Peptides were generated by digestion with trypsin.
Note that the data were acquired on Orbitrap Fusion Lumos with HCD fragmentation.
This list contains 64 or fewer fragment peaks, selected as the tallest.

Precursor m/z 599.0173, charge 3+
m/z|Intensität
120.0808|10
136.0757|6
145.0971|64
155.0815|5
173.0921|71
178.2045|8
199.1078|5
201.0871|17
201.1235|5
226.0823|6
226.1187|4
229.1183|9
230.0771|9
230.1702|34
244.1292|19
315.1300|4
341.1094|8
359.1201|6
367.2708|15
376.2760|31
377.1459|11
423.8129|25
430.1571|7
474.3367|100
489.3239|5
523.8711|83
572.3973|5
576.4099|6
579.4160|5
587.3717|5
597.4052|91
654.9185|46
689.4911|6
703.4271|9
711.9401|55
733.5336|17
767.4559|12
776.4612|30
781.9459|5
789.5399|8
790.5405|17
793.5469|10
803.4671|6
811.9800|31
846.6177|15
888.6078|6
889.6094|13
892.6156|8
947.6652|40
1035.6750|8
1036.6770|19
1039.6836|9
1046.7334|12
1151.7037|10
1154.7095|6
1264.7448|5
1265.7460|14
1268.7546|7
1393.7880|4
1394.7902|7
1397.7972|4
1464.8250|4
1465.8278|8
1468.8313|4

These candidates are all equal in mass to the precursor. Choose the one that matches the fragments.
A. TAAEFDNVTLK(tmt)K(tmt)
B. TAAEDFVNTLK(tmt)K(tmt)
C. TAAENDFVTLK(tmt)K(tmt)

The answer is C. Number of matched b and y ions: 14 for A, 12 for B and 16 for C.

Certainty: 0.99
Peak labels:
Imm-F: 120.0808
a2: 145.0971
b2-H2O: 155.0815
b2: 173.0921
internal AE: 201.0871
internal VT: 201.1235
b3-H2O: 226.1187
internal ND: 230.0771
cleaved tag: 230.1702
b3: 244.1292
internal AEN: 315.1300
internal END-H2O: 341.1094
internal END: 359.1201
y2++: 367.2708
y1: 376.2760
internal NDF: 377.1459
y3++: 423.8129
internal AEND: 430.1571
y4++: 474.3367
y5++: 523.8711
internal TLK(tmt): 572.3973
y6++: 597.4052
y7++: 654.9185
y8-NH3++: 703.4271
y8++: 711.9401
y2: 733.5336
y9-H2O++: 767.4559
y9++: 776.4612
y10-NH3++: 803.4671
y10++: 811.9800
y3: 846.6177
y4: 947.6652
y5: 1046.7334